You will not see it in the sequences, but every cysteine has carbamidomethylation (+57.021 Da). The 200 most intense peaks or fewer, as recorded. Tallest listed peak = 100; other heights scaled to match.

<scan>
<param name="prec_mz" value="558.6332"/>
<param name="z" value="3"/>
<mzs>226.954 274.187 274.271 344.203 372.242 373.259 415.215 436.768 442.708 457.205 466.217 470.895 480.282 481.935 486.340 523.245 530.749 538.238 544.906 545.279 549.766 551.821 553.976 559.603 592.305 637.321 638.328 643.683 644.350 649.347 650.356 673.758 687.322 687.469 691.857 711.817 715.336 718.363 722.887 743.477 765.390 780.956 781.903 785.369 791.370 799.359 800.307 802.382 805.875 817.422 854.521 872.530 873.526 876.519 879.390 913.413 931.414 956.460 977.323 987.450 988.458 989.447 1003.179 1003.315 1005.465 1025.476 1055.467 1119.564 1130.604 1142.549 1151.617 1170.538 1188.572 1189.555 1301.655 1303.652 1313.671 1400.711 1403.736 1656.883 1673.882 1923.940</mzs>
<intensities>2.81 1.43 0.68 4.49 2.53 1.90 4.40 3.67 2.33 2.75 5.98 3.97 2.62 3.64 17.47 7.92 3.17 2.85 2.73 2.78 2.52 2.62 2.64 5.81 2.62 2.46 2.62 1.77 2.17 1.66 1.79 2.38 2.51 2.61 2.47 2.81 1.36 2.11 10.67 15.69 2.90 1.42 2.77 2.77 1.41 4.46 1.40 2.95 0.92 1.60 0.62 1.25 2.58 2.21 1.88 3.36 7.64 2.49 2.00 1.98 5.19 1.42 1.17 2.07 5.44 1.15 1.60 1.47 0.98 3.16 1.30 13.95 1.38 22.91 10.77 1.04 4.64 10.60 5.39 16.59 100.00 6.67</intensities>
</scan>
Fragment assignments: 486.340 (y4), 743.477 (y6), 1170.538 (b10-H2O), 1301.655 (b11), 1400.711 (b12), 931.414 (b8), 466.217 (b8++), 988.458 (b9), 436.768 (y7++), 913.413 (b8-H2O), 802.382 (b7), 457.205 (b8-H2O++), 480.282 (y8++), 372.242 (y6++), 691.857 (b12-H2O++), 373.259 (y3), 274.187 (y2), 1188.572 (b10), 715.336 (b6), 872.530 (y7), 854.521 (y7-H2O)
Peptide: LYHVSDSEGK(+72.02)LVVR - weak
Measured neutral mass: 1672.878 Da

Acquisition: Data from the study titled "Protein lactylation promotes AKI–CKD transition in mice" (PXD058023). Sampled organism(s): Mus musculus. Sample details: material: kidney. The peptides come from proteins digested with trypsin. Acquisition was done on timsTOF Pro. Fragment m/z values are singly charged equivalents where a charge could be assigned, and as recorded otherwise.